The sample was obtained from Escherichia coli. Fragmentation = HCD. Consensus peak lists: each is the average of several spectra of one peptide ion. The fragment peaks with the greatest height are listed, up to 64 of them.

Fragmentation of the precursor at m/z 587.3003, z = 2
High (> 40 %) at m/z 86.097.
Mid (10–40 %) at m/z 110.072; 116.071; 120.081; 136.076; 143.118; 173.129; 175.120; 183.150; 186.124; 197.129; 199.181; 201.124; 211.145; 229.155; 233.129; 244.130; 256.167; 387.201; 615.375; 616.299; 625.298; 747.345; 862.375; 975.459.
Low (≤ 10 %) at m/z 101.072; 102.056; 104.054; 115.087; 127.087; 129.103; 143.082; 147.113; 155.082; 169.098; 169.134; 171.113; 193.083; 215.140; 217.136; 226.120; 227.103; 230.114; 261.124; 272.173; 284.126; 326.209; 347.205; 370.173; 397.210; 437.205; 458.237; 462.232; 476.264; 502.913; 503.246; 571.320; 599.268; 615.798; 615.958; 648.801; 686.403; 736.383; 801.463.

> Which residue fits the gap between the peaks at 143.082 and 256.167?
The gap equals 113.085 and corresponds to leucine or isoleucine (L/I), which has a residue mass of 113.084.

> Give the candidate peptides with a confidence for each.
AALIDC(+15.99)LAPDR (99%)

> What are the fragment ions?
175.120 [y1], 387.201 [y3], 458.237 [y4], 571.320 [y5], 143.082 [b2], 256.167 [b3], 370.173 [y3-NH3], 115.087 [a2], 284.126 [int APD], 397.210 [int LAPD], 86.097 [immonium L/I]

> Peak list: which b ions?
b2 and b3.

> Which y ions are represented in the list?
y1, y3, y4 and y5.